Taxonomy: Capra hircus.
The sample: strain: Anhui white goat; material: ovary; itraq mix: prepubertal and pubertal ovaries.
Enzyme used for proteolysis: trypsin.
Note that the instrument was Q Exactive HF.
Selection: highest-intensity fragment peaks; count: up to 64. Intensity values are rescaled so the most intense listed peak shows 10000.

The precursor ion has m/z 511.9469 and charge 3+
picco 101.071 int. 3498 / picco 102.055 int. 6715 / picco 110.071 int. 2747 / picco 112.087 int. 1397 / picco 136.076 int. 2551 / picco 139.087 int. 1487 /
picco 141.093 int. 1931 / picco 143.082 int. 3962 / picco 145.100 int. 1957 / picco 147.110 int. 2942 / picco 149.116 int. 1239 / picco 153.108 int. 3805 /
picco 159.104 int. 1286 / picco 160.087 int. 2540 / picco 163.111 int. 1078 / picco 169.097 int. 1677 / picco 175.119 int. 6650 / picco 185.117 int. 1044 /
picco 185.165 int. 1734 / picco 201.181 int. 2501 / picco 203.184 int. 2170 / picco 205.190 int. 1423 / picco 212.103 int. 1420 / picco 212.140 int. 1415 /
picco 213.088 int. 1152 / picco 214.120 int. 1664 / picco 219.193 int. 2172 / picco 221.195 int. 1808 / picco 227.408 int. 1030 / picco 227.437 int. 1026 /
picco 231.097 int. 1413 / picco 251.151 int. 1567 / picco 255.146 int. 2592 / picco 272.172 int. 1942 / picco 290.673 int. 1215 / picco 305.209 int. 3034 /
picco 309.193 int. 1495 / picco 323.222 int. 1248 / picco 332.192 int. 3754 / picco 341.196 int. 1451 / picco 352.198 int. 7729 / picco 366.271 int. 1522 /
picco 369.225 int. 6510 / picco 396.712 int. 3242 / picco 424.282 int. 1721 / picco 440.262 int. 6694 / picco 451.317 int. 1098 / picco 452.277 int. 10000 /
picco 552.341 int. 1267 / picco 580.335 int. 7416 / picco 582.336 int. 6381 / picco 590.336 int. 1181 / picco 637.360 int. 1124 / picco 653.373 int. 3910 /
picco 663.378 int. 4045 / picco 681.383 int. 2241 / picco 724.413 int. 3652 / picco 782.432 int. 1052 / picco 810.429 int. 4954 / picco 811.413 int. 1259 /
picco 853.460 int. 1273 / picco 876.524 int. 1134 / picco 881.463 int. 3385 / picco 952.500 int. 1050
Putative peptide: [iTRAQ8plex]-FQTEAAAAAPPR
Estimated confidence: confident
Modifications: an iTRAQ 8-plex tag on the N-terminus; Error: -4.2 ppm; Matched intensity: 62%; Organism: Capra hircus; Precursor neutral mass: 1532.819 Da
Explained peaks: imm Q 101.071; imm E 102.055; imm R-NH3 112.087; int(AA) 143.082; int(AP) 169.097; y1+ 175.119; y3++ 185.117; int(TE-H2O) 213.088; int(AAA) 214.120; int(TE) 231.097; y2-NH3+ 255.146; y2+ 272.172; y3-NH3+ 352.198; y3+ 369.225; a1+ 424.282; y4+ 440.262; b1+ 452.277; a2+ 552.341; b2+ 580.335; y6+ 582.336; y7+ 653.373; b3-H2O+ 663.378; b3+ 681.383; y8+ 724.413; a4+ 782.432; b4+ 810.429; y9+ 853.460; b5+ 881.463; b6+ 952.500